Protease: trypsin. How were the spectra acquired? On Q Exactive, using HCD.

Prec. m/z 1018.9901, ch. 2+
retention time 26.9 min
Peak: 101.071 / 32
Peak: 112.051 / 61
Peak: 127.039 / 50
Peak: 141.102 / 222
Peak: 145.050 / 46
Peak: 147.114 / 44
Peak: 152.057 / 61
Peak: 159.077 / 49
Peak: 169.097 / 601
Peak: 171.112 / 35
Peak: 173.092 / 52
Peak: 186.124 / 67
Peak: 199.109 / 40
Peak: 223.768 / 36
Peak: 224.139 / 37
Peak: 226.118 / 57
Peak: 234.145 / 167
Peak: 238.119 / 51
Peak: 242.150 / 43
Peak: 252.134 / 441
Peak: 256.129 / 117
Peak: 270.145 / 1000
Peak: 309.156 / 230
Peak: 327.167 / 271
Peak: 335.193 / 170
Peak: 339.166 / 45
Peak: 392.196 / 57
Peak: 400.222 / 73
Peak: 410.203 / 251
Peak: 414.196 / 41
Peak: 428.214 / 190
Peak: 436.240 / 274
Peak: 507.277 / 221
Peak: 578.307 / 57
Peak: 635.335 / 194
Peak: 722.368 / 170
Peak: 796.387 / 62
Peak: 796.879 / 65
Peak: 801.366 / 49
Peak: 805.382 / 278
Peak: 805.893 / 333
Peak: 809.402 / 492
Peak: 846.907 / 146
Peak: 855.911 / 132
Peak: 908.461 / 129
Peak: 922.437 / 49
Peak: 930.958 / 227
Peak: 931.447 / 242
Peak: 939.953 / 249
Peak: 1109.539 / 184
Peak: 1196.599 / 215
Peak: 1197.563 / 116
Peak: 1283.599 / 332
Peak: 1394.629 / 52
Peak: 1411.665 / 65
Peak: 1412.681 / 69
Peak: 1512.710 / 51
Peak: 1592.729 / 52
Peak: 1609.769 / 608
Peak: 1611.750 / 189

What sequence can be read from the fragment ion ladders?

The precursor ion (m/z 1018.9901, charge 2+) has a neutral mass of 2035.966 Da.

y series, reading in from the C-terminus, initial value water plus a proton (19.018):
y1 147.114: +128.096 = K
y2 234.145: +87.031 = S
y3 335.193: +101.048 = T
y4 436.240: +101.047 = T
y5 507.277: +71.037 = A
y6 578.307: +71.030 = A
y7 635.335: +57.028 = G
y8 722.368: +87.033 = S
y9 809.402: +87.034 = S
y10 908.461: +99.059 = V
y12 1109.539: +201.078 = a mass that would fit N + S
y14 1283.599: +174.060 = a mass that would fit A + C, or S + S
y15 1411.665: +128.066 = Q
y16 1512.710: +101.045 = T
y17 1609.769: +97.059 = P
Spacing between the final y ion and MH+: 427.20 = a stretch of undetermined residues

b series read N-terminus first; origin at a proton (1.007):
b2 159.077: +158.070 = a mass that would fit A + S, or G + T
b3 256.129: +97.052 = P
b4 327.167: +71.038 = A
b5 428.214: +101.047 = T

Partial sequence: <gap 158.070>PATPTQ<gap 174.060><gap 201.078>VSSGAATTSK.

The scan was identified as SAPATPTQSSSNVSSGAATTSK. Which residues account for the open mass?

SA weighs 158.069, for the gap of 158.070.
SS weighs 174.064, for the gap of 174.060.
SN weighs 201.075, for the gap of 201.078.
Total: 2035.966 Da calculated, 2035.966 Da from the precursor.

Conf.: 99%
Assigned peaks:
101.071,imm(Q)
141.102,internal-AP-CO
147.114,y1+
159.077,b2+
169.097,internal-AP
171.112,internal-TP-CO
173.092,internal-AT
199.109,internal-TP
234.145,y2+
238.119,b3-H2O+
252.134,internal-PAT-H2O
256.129,b3+
270.145,internal-PAT
309.156,b4-H2O+
327.167,b4+
335.193,y3+
400.222,a5+
410.203,b5-H2O+
414.196,internal-PTQS
428.214,b5+
436.240,y4+
507.277,y5+
578.307,y6+
635.335,y7+
722.368,y8+
796.387,y17-H2O++
796.879,y17-NH3++
805.382,y17++
809.402,y9+
846.907,y18-H2O++
855.911,y18++
908.461,y10+
930.958,y20-H2O++
931.447,y20-NH3++
939.953,y20++
1109.539,y12+
1283.599,y14+
1394.629,y15-NH3+
1411.665,y15+
1512.710,y16+
1592.729,y17-NH3+
1609.769,y17+